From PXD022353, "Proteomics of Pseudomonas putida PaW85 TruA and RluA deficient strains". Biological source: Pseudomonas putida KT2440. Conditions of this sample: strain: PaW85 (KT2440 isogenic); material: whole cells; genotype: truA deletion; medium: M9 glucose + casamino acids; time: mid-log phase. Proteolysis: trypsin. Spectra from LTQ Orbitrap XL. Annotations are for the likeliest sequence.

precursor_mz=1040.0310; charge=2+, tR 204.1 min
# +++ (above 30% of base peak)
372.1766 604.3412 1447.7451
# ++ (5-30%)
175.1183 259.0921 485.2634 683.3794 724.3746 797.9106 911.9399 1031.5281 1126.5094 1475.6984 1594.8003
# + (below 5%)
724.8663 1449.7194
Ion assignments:
175.12,y1 +R
1447.75,y12
724.37,y12 2+
1594.80,y13 +F
797.91,y13 2+
259.09,b2 +EQ(+0.98)
372.18,b3 +I
485.26,b4 +I
1475.70,b12-NH3
1031.53,parent-NH3 2+
Proposed sequence: EQ(+0.98)IIFPEIDYDKIDALR
Confidence in the match: 90%
Modified residues: deamidation on Q2
Precursor mass error: -4.7 ppm
Matched intensity: 71%
Bond coverage: 5 of 16
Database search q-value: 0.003
Taxon: Pseudomonas putida
Order not fixed by the main ion series: E1-Q2, P6-L16